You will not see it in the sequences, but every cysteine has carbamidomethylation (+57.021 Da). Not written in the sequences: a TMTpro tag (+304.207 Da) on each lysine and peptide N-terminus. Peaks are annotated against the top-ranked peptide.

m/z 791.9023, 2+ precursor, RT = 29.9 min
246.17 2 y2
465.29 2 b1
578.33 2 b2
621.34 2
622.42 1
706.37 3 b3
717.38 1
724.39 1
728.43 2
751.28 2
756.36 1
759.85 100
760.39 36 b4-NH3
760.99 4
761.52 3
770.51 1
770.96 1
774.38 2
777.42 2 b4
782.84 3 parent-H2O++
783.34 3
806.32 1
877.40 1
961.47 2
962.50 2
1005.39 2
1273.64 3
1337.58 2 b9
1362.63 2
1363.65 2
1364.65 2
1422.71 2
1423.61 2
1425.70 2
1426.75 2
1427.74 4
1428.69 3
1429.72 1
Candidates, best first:
1) CLQAGM(ox)NLEAR: 0.99
PTMs: oxidation on M6
Calculated mass: 1581.7928 Da
Intensity explained: 25%
Cleavages seen: 5 of 10
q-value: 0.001
Protein match: Glucocorticoid receptor (NR3C1, P04150)
Protein positions: 481-491
Protein's organism: Homo sapiens

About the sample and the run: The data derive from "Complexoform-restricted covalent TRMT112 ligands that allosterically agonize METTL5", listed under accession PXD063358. The material is from Homo sapiens. Sample details: strain: Ramos; material: cells; extract: streptavidin enrichment of probe-labelled proteins (protein-directed ABPP); method: TMT multiplex, MS3, Orbitrap; multiplexed conditions: DMSO or competitors FWG-1A, FWG-1B, FWG-2A, FWG-2B (50 µM, 3 h) followed by alkyne probes FWG-3A, FWG-3B, FWG-4A, FWG-4B (10 µM, 1 h); fraction: 06. For digestion, trypsin was used. Peptides were fragmented with CID. The fragment scans are low resolution (about ±0.5 m/z).